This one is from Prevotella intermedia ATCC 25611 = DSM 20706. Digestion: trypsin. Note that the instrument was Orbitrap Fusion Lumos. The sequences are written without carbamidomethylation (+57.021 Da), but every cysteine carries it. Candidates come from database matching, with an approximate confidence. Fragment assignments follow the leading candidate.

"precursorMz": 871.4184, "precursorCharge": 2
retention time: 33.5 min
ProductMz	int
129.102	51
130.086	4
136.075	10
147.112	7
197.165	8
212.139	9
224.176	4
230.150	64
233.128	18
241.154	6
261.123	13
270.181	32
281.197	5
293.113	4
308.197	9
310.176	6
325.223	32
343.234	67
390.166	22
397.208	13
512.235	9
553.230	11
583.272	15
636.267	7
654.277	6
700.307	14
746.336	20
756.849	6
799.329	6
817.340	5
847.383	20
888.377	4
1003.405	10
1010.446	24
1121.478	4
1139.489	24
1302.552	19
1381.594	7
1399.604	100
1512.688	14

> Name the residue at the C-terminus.
Lysine, symbol K.

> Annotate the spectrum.
129.10 (y1-H2O), 130.09 (y1-NH3), 136.08 (Imm-Y), 147.11 (y1), 212.14 (b2-H2O), 230.15 (b2), 233.13 (internal-PY-CO), 261.12 (internal-PY), 293.11 (internal-YE), 310.18 (y2), 325.22 (b3-H2O), 343.23 (b3), 390.17 (internal-PYE), 397.21 (y3), 512.24 (y4), 553.23 (internal-PYEY), 583.27 (y5), 654.28 (internal-PYEYT), 700.31 (y11++), 746.34 (y6), 756.85 (y12++), 817.34 (internal-PYEYTY), 847.38 (y7), 1010.45 (y8), 1121.48 (y9-H2O), 1139.49 (y9), 1302.55 (y10), 1381.59 (y11-H2O), 1399.60 (y11), 1512.69 (y12)

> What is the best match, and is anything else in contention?
TKLPYEYTYADSYK
Assignment confidence: 99%